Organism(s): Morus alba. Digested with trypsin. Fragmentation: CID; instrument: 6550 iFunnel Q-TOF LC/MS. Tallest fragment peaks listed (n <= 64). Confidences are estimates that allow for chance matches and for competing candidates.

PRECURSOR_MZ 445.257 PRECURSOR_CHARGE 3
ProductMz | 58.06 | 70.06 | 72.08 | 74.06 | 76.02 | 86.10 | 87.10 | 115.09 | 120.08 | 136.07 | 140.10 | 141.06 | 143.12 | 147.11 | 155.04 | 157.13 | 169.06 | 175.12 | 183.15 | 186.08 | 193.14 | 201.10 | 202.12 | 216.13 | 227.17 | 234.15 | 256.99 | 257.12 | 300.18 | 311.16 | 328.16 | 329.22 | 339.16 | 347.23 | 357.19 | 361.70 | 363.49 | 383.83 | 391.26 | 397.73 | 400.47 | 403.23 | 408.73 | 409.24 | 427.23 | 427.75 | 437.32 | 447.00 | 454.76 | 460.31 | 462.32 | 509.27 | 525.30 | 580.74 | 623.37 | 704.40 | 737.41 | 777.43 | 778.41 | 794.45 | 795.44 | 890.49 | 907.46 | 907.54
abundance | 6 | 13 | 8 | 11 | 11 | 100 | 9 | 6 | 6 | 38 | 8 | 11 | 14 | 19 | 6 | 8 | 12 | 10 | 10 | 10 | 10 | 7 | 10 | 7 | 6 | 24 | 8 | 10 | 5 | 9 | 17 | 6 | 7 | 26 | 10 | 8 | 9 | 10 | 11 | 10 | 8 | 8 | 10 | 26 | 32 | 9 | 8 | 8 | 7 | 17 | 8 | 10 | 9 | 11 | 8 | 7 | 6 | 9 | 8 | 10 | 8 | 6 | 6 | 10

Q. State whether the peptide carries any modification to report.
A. None to report.

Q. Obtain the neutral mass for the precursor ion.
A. 1332.749 Da [(m/z − 1.00728) × 3].

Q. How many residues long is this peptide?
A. The peptide is 13 residues long.

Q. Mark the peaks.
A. 72.08: imm. V, 74.06: y1(2+), 86.10: imm. L/I, 87.10: imm. L/I isotope, 147.11: y1, 169.06: b2-NH3, 234.15: y2, 257.12: b3, 329.22: y3-H2O, 339.16: b4-NH3, 347.23: y3, 427.23: b5, 460.31: y4, 623.37: y5, 737.41: y6, 777.43: y7-NH3, 794.45: y7, 890.49: y8-NH3, 907.54: y8

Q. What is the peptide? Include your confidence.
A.
- ANAVALGNYLISK | 0.98